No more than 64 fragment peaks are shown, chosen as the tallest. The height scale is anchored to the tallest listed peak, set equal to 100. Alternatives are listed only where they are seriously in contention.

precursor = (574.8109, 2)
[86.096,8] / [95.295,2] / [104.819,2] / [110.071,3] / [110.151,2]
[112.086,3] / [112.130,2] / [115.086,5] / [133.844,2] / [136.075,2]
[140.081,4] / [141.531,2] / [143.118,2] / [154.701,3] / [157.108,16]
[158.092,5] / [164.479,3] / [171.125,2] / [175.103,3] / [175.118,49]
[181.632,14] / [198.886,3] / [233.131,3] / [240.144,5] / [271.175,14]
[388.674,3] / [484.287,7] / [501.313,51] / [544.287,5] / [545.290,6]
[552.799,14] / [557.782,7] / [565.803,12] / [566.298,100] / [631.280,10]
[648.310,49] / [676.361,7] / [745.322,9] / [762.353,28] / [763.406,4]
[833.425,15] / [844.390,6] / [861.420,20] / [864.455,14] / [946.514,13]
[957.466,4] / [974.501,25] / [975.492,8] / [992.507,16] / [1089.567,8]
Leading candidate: RQTFDNVLR
How sure: 0.99
Other candidates: none
Molecular formula: C49H81N17O15 | Theoretical neutral mass: 1147.6098 Da | Precursor error: -2.2 ppm | Intensity explained: 81% | Bond coverage: 7 of 8 | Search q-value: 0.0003 | Neutral mass: 1147.607 Da | Stretches of unproven order: F4-D5
Annotation:
  86.096 imm L/I
  112.086 imm R-NH3
  157.108 y1-H2O
  158.092 y1-NH3
  175.118 y1
  271.175 y2-NH3
  484.287 y4-NH3
  501.313 y4
  565.803 p-H2O^2+
  566.298 p-NH3^2+
  631.280 b5-NH3
  648.310 b5
  745.322 b6-NH3
  762.353 b6
  763.406 y6
  833.425 a7
  844.390 b7-NH3
  861.420 b7
  864.455 y7
  946.514 a8
  957.466 b8-NH3
  974.501 b8
  975.492 y8-NH3
  992.507 y8

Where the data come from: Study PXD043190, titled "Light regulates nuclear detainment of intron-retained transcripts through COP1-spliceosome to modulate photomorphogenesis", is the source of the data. Sample from Arabidopsis thaliana. The sample: genotype: DCS3 overexpression (HA tag); treatment: immunoprecipitation bait DCS3 (HA tag). The digestion used trypsin. Acquired on Orbitrap Fusion with HCD.